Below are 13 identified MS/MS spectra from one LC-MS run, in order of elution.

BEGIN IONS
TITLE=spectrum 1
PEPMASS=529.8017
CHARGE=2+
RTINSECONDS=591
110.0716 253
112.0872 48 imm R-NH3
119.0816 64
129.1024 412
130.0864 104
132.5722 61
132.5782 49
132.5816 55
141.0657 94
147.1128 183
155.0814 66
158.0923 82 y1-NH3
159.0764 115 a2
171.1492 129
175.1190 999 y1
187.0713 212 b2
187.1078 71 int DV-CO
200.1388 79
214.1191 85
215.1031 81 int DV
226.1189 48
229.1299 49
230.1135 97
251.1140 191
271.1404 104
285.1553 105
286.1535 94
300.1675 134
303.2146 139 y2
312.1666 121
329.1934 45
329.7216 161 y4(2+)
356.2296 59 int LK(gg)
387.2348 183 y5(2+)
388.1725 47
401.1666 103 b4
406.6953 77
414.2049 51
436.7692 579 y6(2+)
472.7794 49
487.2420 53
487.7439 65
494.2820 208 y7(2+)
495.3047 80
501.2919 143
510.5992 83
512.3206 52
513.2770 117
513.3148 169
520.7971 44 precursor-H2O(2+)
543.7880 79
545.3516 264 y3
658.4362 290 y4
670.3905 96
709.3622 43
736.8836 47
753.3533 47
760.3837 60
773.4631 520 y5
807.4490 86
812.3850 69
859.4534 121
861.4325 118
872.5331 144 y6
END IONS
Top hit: ADVDLK(gg)KR
Certainty: 0.95
Calculated monoisotopic mass: 1057.5880 Da
Matched intensity: 50%
Measured neutral mass: 1057.589 Da
Order not shown by the fragments: none

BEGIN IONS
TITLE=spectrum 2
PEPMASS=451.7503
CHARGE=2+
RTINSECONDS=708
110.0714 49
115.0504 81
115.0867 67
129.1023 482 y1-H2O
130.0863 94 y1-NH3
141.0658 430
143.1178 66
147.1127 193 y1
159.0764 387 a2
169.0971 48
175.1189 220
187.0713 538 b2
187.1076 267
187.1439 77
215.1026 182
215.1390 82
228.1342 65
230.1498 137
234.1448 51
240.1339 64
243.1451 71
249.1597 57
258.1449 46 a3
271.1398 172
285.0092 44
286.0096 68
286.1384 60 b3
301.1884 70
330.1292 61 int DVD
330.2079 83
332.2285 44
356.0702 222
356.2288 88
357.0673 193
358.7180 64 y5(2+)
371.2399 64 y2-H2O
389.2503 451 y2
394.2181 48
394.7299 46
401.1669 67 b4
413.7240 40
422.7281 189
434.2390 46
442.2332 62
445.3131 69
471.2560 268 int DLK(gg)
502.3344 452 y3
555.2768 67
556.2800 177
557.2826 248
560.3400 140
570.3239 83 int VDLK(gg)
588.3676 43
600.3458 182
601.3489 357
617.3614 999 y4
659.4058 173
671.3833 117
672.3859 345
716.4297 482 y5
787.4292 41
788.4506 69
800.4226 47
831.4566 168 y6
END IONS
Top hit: ADVDLK(gg)K
Certainty: 0.99
Calculated monoisotopic mass: 901.4869 Da
Matched intensity: 47%
Measured neutral mass: 901.486 Da
Order not shown by the fragments: none

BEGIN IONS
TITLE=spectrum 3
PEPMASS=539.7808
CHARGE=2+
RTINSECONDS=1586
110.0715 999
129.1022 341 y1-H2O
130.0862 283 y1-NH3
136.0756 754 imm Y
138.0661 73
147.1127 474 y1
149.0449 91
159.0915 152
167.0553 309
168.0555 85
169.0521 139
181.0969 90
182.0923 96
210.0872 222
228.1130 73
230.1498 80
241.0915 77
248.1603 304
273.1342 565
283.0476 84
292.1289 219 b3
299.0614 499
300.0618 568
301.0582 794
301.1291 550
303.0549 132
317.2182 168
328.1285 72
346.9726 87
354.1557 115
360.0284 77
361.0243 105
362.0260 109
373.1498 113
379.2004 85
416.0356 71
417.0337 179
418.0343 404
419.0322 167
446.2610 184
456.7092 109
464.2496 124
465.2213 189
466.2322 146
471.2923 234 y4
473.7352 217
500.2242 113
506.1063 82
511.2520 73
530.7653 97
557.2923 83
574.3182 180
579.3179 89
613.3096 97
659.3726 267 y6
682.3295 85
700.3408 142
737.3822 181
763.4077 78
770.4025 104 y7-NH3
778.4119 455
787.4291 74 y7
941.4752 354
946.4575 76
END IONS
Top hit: GAYQSTPNIK
Certainty: 0.90
Calculated monoisotopic mass: 1077.5455 Da
Matched intensity: 20%
Measured neutral mass: 1077.547 Da
Order not shown by the fragments: G1-Y3, S5-T6, P7-I9

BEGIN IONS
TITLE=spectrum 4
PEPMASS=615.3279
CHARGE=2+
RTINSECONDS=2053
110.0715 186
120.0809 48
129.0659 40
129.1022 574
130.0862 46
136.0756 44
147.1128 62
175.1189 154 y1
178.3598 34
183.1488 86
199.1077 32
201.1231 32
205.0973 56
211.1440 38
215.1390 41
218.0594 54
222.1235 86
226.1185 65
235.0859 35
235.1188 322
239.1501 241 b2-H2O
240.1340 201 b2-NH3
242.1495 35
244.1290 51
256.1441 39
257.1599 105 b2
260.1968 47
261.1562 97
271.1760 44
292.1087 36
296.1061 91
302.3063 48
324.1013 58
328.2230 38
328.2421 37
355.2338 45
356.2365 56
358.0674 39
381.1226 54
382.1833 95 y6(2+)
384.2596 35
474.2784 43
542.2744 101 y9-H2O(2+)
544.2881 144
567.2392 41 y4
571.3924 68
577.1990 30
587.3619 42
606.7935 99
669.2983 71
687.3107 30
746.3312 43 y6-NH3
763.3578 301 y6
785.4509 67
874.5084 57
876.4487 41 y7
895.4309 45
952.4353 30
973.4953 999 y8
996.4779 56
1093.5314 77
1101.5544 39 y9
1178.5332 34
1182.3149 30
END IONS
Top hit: KQPIPVC(cam)MTR
Certainty: 0.99
Calculated monoisotopic mass: 1228.6420 Da
Matched intensity: 39%
Measured neutral mass: 1228.641 Da
Order not shown by the fragments: P5-V6, C7-T9

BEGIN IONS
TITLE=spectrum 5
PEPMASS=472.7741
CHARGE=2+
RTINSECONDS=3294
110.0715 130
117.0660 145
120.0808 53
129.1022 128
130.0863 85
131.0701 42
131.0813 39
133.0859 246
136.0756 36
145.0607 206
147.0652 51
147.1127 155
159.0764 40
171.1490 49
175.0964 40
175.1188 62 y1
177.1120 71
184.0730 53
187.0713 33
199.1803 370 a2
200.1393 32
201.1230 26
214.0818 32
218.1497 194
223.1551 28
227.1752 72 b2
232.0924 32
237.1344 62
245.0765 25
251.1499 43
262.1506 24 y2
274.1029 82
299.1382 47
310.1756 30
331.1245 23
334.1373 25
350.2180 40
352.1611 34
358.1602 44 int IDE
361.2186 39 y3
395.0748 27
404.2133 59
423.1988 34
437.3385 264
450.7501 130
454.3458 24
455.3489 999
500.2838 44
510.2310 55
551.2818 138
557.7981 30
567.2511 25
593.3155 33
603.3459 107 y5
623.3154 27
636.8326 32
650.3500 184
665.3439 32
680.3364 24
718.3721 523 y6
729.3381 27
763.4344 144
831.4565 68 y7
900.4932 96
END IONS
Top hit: LIDELVSR
Certainty: 0.99
Calculated monoisotopic mass: 943.5338 Da
Matched intensity: 21%
Measured neutral mass: 943.534 Da
Order not shown by the fragments: E4-L5
Another precursor seems to contribute: SGSADVHIVFGEAK [z=3] - b2 145.0607, y1 147.1127, y2 218.1497, b3 232.0924, y4 404.2133, y5 551.2818, y6 650.3500, y7 763.4344, y8 900.4932

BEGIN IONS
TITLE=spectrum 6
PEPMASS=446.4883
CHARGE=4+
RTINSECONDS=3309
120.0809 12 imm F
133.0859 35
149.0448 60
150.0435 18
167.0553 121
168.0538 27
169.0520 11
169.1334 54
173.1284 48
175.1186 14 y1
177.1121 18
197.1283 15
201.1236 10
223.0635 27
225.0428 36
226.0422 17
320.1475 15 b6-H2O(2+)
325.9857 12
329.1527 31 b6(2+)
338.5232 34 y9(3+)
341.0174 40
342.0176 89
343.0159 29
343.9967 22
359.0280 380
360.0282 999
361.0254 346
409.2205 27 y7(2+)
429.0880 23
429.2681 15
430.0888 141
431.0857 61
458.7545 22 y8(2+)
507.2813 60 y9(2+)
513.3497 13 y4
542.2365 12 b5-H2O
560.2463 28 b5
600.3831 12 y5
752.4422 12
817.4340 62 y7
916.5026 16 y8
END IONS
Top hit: SSHFTPIPVGC(cam)SPLKR
Certainty: 0.90
Calculated monoisotopic mass: 1781.9247 Da
Matched intensity: 12%
Measured neutral mass: 1781.924 Da
Order not shown by the fragments: S1-T5, G10-C11, P13-K15

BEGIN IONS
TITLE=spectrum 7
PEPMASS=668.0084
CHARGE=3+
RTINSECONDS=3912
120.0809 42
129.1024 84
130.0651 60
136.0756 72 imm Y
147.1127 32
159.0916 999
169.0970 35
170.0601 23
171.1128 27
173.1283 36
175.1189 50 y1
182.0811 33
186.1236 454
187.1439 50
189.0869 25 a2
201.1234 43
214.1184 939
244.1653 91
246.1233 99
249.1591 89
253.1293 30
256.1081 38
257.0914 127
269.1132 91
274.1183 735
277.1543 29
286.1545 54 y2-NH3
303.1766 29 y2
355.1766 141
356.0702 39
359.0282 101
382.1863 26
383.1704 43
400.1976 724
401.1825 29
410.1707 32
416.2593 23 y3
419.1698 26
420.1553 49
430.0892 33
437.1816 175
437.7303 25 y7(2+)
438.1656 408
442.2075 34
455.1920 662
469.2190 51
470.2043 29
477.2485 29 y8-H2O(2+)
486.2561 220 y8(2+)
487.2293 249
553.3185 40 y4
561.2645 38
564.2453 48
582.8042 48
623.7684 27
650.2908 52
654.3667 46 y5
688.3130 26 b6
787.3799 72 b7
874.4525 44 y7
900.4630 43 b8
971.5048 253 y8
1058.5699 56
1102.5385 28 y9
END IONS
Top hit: SEKEVDVLMPGYTHLQR
Certainty: 0.90
Calculated monoisotopic mass: 2000.9990 Da
Matched intensity: 13%
Measured neutral mass: 2001.003 Da
Order not shown by the fragments: S1-D6, G11-Y12

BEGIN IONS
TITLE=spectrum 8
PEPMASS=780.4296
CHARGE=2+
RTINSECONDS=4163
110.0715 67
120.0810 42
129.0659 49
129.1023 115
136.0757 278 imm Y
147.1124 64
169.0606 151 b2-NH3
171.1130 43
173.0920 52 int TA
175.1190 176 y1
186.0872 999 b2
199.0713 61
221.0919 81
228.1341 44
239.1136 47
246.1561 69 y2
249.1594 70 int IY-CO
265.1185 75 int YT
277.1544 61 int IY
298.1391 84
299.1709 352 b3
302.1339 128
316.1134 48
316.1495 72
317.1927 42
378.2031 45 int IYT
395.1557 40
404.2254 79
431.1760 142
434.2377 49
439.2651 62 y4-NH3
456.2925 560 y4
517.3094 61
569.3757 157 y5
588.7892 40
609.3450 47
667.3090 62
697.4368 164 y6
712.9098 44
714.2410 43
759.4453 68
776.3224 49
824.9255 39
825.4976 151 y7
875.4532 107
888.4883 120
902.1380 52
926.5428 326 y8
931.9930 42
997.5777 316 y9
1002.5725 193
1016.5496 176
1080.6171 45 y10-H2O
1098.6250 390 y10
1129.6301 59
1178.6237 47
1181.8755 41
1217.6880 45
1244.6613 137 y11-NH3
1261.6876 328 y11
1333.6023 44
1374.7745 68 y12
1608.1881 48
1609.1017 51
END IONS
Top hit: GQIYTATQQLPLAR
Certainty: 0.99
Calculated monoisotopic mass: 1558.8467 Da
Matched intensity: 64%
Measured neutral mass: 1558.845 Da
Order not shown by the fragments: G1-Q2, P11-L12

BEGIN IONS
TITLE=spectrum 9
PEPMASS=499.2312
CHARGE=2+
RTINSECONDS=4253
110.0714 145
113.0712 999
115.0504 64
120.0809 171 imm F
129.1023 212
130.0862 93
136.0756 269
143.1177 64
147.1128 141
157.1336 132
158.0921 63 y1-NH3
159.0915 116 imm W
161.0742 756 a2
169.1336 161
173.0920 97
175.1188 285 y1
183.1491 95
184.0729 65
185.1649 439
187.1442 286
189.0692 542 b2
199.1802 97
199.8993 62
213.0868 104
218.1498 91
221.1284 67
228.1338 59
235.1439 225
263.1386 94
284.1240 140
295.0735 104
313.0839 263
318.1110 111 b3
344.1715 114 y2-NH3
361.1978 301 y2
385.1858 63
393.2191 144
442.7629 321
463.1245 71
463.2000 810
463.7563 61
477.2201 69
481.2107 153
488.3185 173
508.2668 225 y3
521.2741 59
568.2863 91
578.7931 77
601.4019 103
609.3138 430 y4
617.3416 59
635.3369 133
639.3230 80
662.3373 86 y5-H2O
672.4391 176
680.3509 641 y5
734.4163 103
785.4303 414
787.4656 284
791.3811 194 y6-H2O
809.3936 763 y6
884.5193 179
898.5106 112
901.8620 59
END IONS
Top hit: GMEATFWR
Certainty: 0.99
Calculated monoisotopic mass: 996.4487 Da
Matched intensity: 36%
Measured neutral mass: 996.448 Da
Order not shown by the fragments: G1-M2
Another precursor seems to contribute: IPDALLISR [z=2] - y4 488.3185, y5 601.4019, y6 672.4391, y7 787.4656, y8 884.5193

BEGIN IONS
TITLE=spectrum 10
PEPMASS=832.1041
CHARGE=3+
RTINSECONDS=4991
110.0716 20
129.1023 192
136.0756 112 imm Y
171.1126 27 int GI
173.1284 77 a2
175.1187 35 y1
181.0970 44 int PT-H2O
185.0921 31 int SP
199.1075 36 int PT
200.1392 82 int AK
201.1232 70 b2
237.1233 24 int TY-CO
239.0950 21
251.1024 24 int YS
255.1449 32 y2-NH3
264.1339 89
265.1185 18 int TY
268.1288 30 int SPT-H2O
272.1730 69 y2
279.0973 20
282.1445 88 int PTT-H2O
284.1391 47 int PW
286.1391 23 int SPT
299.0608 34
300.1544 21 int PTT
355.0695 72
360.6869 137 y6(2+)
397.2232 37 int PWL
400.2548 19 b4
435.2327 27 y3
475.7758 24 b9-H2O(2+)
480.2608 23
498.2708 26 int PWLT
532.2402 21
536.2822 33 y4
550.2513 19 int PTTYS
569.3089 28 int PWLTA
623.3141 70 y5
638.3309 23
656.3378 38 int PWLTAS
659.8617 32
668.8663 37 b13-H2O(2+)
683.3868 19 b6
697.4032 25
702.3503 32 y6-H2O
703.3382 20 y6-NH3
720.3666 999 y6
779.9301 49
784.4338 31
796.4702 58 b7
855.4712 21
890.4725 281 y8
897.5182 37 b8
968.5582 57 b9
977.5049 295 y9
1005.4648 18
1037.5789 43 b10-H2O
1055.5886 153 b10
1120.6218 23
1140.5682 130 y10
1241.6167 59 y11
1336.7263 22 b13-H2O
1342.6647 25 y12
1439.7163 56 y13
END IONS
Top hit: SLAKPWLTASPTTYSGIPSTYPR
Certainty: 0.99
Calculated monoisotopic mass: 2493.2904 Da
Matched intensity: 84%
Measured neutral mass: 2493.290 Da
Order not shown by the fragments: S1-L2, A3-K4, P5-W6, G16-I17

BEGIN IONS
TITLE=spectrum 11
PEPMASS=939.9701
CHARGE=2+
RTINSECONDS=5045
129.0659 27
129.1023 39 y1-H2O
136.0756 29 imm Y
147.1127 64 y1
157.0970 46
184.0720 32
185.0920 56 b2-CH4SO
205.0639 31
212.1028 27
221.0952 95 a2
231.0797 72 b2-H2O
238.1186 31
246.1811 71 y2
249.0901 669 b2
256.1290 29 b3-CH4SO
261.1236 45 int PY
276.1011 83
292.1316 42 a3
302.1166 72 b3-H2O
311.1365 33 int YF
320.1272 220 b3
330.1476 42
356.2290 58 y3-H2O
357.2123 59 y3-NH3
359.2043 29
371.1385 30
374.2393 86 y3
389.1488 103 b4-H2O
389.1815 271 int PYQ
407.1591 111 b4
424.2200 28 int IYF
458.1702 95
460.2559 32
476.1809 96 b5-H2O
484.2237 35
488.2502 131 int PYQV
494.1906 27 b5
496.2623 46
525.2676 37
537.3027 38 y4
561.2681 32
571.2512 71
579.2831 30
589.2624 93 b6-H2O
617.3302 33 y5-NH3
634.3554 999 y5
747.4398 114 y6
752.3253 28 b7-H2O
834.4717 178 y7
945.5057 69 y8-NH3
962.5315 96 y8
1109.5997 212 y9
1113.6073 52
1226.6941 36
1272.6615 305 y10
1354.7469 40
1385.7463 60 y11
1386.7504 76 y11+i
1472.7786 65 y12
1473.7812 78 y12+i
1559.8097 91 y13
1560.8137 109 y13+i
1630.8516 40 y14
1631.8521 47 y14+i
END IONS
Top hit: M(ox)TASSIYFQSLPYQVK
Certainty: 0.99
Calculated monoisotopic mass: 1877.9233 Da
Matched intensity: 86%
Measured neutral mass: 1877.926 Da
Order not shown by the fragments: M1-T2

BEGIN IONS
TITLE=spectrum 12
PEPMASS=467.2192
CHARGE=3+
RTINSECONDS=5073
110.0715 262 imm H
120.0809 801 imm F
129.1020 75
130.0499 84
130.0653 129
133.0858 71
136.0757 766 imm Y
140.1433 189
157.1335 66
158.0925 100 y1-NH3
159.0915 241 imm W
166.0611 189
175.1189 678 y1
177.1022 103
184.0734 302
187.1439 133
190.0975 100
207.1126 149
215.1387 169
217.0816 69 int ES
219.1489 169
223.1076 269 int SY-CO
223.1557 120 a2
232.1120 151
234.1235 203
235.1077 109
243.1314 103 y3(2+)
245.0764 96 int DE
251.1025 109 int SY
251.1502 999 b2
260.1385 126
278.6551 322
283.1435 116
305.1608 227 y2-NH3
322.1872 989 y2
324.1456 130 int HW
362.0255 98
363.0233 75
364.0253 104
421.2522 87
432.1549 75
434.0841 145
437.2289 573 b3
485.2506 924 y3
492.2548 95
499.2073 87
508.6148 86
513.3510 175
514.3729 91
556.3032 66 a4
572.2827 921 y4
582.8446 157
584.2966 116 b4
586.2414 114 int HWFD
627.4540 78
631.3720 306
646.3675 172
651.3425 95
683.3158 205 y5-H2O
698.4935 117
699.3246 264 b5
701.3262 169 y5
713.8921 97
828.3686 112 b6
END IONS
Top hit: LHWFDESYFR
Certainty: 0.99
Calculated monoisotopic mass: 1398.6357 Da
Matched intensity: 65%
Measured neutral mass: 1398.636 Da
Order not shown by the fragments: L1-H2

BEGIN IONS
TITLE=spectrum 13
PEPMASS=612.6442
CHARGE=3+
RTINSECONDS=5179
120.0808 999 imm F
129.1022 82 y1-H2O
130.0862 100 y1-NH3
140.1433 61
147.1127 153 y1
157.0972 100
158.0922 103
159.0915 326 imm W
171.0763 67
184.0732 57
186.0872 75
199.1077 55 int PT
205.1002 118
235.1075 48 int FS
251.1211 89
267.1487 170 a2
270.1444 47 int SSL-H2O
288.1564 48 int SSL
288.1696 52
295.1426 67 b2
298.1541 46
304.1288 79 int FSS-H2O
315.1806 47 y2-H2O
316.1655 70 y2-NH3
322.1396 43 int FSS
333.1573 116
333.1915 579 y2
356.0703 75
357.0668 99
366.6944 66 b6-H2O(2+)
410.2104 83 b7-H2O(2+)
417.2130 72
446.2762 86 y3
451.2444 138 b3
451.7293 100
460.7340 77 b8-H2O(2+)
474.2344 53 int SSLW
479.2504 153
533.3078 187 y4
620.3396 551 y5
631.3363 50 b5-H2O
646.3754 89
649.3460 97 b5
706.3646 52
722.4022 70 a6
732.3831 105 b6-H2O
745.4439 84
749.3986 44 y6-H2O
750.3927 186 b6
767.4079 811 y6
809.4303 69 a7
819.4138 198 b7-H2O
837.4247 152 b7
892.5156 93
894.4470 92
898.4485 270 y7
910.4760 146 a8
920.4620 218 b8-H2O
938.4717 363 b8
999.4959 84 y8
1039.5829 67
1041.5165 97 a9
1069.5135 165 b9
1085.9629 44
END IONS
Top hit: FFRPTTSTMFSSLWK
Certainty: 0.99
Calculated monoisotopic mass: 1834.9076 Da
Matched intensity: 79%
Measured neutral mass: 1834.911 Da
Order not shown by the fragments: P4-T5

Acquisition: The sample under study is from Phaffia rhodozyma. The sample: strain: CBS 6938; material: cells; time: 12 h culture; extract: K-ε-GG ubiquitin remnant peptide enrichment. Proteolysis was carried out with trypsin. Mass spectrometer Q Exactive HF-X, fragmentation HCD.